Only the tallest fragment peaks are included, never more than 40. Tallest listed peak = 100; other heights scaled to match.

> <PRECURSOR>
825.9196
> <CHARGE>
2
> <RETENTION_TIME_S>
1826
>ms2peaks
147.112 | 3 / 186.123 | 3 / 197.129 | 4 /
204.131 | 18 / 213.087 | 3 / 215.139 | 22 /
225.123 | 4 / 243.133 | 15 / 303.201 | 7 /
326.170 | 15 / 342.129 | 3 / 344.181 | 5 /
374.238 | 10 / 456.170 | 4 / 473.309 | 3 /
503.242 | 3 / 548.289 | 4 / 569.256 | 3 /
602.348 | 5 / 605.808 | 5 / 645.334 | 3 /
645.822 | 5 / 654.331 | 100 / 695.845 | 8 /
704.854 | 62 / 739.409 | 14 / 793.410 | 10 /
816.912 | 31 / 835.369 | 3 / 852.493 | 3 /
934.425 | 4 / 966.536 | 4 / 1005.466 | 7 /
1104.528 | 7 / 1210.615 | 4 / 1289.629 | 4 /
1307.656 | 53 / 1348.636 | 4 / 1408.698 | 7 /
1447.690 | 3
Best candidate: EITPDENIHEVAVGK
P(correct): 99%
Modifications: none
Chemical formula: C71H115N19O26
Precursor error: -0.9 ppm
Share of listed intensity explained: 92%
Cleavages seen: 13 of 14
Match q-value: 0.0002
Observed mass: 1649.825 Da
Ions assigned: 147.112 y1, 204.131 y2, 303.201 y3, 374.238 y4, 473.309 y5, 602.348 y6, 739.409 y7, 852.493 y8, 966.536 y9, 548.289 y10 2+, 1210.615 y11, 605.808 y11 2+, 1307.656 y12, 654.331 y12 2+, 1408.698 y13, 704.854 y13 2+, 243.133 b2, 344.181 b3, 1348.636 b12, 1447.690 b13, 186.123 y2-H2O, 1289.629 y12-H2O, 645.334 y12-H2O 2+, 645.822 y12-NH3 2+, 695.845 y13-H2O 2+, 225.123 b2-H2O, 326.170 b3-H2O, 215.139 a2, 816.912 prec-H2O 2+, 213.087 internal-PD, 342.129 internal-PDE, 456.170 internal-PDEN, 569.256 internal-PDENI

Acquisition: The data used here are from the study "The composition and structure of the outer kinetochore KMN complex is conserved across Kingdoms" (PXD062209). The sample was taken from Arabidopsis thaliana. Experimental condition: material: cell suspension culture; extract: GSrhino affinity purification, on-bead digest. Proteolysis: trypsin. Acquired on Q Exactive.